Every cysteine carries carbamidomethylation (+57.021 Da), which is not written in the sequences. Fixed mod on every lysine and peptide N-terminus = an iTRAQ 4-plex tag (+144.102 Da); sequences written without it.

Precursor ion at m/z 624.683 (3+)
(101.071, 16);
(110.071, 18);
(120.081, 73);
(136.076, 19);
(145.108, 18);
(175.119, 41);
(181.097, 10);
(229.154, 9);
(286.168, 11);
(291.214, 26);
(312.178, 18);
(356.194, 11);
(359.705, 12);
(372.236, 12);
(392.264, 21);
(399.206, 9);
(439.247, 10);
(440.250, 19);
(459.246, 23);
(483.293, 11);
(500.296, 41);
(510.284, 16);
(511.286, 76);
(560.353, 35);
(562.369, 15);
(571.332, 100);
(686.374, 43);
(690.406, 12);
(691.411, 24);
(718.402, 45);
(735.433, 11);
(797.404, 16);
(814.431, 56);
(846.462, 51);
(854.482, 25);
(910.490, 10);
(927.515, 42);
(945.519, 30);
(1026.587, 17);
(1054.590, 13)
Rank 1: NLQAFQVLQNLFHR 99%
Modified residues: only the fixed ones | Molecular formula: C83[13C]3H134N25[15N]O21 | Explained intensity: 66% | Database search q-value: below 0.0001 | Source protein: WD repeat- and FYVE domain-containing protein 4 (Wdfy4, E9Q2M9) | Location: 382-395
Assigned peaks:
| m/z | ion |
|---|---|
| 101.071 | imm Q |
| 110.071 | imm H |
| 120.081 | imm F |
| 145.108 | intact tag |
| 175.119 | y1 |
| 312.178 | y2 |
| 356.194 | internal LQN |
| 372.236 | b2 |
| 399.206 | y6-NH3 2+ |
| 459.246 | y3 |
| 500.296 | b3 |
| 571.332 | b4 |
| 686.374 | y5 |
| 690.406 | a5 |
| 718.402 | b5 |
| 797.404 | y6-NH3 |
| 814.431 | y6 |
| 846.462 | b6 |
| 910.490 | y7-NH3 |
| 927.515 | y7 |
| 945.519 | b7 |
| 1026.587 | y8 |

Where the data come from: The sample was prepared from Mus musculus. Conditions of this sample: material: sperm; itraq mix: Cmtm4 knockout and wild type. Protease for the digest: trypsin. MS/MS acquired on Q Exactive.